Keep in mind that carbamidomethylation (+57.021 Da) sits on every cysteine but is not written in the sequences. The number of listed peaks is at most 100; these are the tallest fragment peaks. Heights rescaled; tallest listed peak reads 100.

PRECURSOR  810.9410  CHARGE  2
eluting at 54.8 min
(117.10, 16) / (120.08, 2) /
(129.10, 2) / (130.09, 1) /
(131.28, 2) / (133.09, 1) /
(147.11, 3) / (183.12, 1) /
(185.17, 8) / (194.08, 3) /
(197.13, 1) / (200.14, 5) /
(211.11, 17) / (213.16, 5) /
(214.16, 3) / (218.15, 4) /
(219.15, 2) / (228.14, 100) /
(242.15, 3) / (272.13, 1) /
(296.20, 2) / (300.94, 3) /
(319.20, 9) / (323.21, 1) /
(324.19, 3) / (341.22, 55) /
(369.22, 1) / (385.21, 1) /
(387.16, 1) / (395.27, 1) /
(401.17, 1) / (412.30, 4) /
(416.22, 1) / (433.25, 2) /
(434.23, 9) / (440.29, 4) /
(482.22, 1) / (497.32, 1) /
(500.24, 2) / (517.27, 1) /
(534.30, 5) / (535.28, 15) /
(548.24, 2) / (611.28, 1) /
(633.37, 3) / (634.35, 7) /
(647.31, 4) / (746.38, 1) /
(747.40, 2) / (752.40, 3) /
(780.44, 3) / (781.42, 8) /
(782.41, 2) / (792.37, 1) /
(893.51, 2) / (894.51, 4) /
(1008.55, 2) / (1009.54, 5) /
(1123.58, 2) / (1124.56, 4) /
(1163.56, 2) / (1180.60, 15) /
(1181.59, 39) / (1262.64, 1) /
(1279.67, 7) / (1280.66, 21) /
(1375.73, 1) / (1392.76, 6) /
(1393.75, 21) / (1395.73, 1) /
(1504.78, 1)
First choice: VQLVGDDLFVTN[Deamidated]TAK
Match confidence: very likely
Also possible: none close
From protein: Enolase (eno, A0AAW9JYH5) | Species: Carnobacterium maltaromaticum | Order taken from the database: V1-Q2
Fragment ions:
  147.11 y1
  218.15 y2
  319.20 y3
  434.23 y4
  535.28 y5
  634.35 y6
  781.42 y7
  894.51 y8
  1009.54 y9
  1124.56 y10
  1181.59 y11
  1280.66 y12
  1393.75 y13
  228.14 b2
  341.22 b3
  440.29 b4
  497.32 b5
  129.10 y1-H2O
  130.09 y1-NH3
  416.22 y4-H2O
  517.27 y5-H2O
  1163.56 y11-H2O
  1262.64 y12-H2O
  1375.73 y13-H2O
  1504.78 y14-NH3
  752.40 y14-H2O++
  211.11 b2-NH3
  323.21 b3-H2O
  324.19 b3-NH3
  200.14 a2
  412.30 a4
  185.17 LV-CO internal
  213.16 LV internal
  214.16 QL-CO internal
  242.15 QL internal
  272.13 VGD internal
  385.21 LVGD internal
  387.16 VGDD internal
  401.17 GDDL internal
  120.08 imm(F)

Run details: The sample: material: bacterial cells; medium: meat simulation medium; time: exponential growth phase. Protease used: trypsin. Run on Q Exactive HF-X, fragmented with HCD.